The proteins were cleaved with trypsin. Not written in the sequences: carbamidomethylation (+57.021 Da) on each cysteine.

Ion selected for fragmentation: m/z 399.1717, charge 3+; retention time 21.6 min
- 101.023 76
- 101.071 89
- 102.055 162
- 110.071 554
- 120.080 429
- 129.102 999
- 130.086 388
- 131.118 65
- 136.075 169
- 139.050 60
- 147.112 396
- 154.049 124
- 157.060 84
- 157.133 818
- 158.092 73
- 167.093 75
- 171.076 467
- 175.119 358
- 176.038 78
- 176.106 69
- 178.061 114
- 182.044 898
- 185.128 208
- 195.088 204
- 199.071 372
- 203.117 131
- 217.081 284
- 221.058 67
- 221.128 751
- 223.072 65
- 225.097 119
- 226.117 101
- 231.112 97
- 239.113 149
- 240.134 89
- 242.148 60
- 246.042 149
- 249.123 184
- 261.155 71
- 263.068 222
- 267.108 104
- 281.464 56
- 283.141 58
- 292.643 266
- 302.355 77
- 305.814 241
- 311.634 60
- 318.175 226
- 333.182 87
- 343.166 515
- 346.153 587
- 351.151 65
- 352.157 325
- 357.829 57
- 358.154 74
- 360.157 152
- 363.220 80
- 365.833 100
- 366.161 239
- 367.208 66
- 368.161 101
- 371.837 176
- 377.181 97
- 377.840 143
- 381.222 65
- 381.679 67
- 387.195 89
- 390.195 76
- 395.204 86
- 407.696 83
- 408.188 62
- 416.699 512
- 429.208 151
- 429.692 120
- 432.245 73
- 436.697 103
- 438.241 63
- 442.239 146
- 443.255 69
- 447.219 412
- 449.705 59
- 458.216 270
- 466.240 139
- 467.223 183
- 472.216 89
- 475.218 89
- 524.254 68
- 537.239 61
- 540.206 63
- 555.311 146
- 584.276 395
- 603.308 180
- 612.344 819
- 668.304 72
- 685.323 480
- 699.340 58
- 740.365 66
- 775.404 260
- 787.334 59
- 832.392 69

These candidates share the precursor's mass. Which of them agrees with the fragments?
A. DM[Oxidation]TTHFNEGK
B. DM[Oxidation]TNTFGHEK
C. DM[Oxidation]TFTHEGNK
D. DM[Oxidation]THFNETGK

Answer: C
The matched b and y ions number 8 for A, 5 for B, 12 for C and 5 for D.

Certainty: 0.99
Annotated peaks: y1-H2O (129.102), immonium H (110.071), y6 2+ (343.166), y7 2+ (416.699), y6 (685.323), immonium F (120.080), y4 (447.219), y1 (147.112), y5 (584.276), y1-NH3 (130.086), b2-CH4SO (199.071), y8-H2O 2+ (458.216), y5 2+ (292.643), y3 (318.175), b2 (263.068), y8 2+ (467.223), immonium E (102.055), y4-H2O (429.208), precursor-CH4SO 3+ (377.840), internal THE (368.161), y7-H2O 2+ (407.696), y6-NH3 (668.304), y2 (261.155), y7 (832.392), y7-NH3 2+ (408.188)